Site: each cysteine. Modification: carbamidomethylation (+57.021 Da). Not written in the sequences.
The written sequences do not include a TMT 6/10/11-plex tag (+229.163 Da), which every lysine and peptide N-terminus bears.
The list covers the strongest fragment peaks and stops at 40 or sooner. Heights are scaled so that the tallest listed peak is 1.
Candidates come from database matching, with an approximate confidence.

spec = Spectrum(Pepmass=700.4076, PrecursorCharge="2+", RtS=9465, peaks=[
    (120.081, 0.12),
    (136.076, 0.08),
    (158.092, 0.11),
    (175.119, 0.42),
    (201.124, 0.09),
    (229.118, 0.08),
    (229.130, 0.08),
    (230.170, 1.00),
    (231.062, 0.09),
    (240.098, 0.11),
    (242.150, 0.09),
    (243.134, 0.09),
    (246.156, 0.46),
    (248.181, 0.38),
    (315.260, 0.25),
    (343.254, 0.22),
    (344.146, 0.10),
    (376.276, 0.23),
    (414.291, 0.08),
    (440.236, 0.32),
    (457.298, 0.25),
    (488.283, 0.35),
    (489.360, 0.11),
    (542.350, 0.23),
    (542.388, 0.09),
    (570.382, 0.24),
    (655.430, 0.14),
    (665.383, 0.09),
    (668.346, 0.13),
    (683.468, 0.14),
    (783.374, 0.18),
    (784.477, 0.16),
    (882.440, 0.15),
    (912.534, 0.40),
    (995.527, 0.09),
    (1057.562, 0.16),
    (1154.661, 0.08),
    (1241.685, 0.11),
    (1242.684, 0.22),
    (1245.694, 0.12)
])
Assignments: y1 +R = 175.12; y2 +A = 246.16; y4 +LE = 488.28; y9 = 1057.56; b1 +I = 343.25; b2 +N = 457.30; b3 +L = 570.38; b4 +L = 683.47; b6 +ND = 912.53; b8 +LE = 1154.66; y1-NH3 = 158.09; y2-NH3 = 229.13; a1 = 315.26; a3 = 542.39; DL-CO internal = 201.12; DL internal = 229.12; LE internal = 243.13; intact tag = 230.17
Top hit: INLLNDLEAR
How sure: 99%
Competing matches: none
Calculated monoisotopic mass: 1398.8034 Da | Mass error: -1.9 ppm | Intensity explained: 58% | Bonds covered: 7 of 9 | Organism: Homo sapiens

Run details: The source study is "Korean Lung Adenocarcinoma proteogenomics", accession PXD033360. Source organism: Homo sapiens. Sample details: material: lung tissue; clinical group: never-smoker lung adenocarcinoma without EGFR or ALK alteration; extract: tryptic peptides, high-pH reversed-phase fraction, global proteome; fraction: 6. The sample was digested using trypsin. Instrument: Q Exactive; fragmentation: HCD.